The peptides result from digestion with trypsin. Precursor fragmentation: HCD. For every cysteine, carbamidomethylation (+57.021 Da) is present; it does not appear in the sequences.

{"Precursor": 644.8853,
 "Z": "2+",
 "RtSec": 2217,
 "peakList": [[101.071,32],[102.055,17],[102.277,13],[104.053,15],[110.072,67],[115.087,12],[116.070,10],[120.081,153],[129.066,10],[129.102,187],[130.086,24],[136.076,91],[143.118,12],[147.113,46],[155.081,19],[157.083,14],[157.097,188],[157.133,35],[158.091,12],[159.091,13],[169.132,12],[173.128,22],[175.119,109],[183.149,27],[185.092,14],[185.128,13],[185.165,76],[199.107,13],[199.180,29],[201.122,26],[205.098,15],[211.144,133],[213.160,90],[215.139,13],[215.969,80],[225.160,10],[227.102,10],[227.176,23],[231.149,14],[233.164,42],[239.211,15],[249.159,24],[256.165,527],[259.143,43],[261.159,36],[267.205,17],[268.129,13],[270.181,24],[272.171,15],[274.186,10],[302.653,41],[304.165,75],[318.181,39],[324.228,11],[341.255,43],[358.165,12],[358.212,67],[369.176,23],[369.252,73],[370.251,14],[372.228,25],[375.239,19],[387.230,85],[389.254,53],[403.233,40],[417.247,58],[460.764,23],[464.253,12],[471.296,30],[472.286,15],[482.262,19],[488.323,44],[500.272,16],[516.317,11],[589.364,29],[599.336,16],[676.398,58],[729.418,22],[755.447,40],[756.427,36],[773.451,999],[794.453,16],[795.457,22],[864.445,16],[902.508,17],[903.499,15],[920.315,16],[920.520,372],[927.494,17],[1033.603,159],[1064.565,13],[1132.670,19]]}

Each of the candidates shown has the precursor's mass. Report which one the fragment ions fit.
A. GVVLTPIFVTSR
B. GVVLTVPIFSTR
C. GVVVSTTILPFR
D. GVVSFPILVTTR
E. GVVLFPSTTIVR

(E)
The b and y ion matches total 8 for A, 8 for B, 5 for C, 6 for D and 15 for E.

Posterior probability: 98%
Interpreted peaks:
* 120.081 = immonium F
* 129.102 = a2
* 157.097 = b2
* 158.091 = y1-NH3
* 175.119 = y1
* 185.092 = internal PS
* 185.165 = internal VL-CO
* 213.160 = internal VL
* 215.139 = internal TI
* 233.164 = internal LF-CO
* 256.165 = b3
* 261.159 = internal LF
* 274.186 = y2
* 341.255 = a4
* 358.212 = internal LFP
* 369.252 = b4
* 387.230 = y7++
* 460.764 = y8++
* 471.296 = y4-NH3
* 488.323 = y4
* 500.272 = internal PSTTI
* 516.317 = b5
* 589.364 = y5
* 599.336 = internal PSTTIV
* 676.398 = y6
* 755.447 = y7-H2O
* 756.427 = y7-NH3
* 773.451 = y7
* 903.499 = y8-NH3
* 920.520 = y8
* 1033.603 = y9
* 1132.670 = y10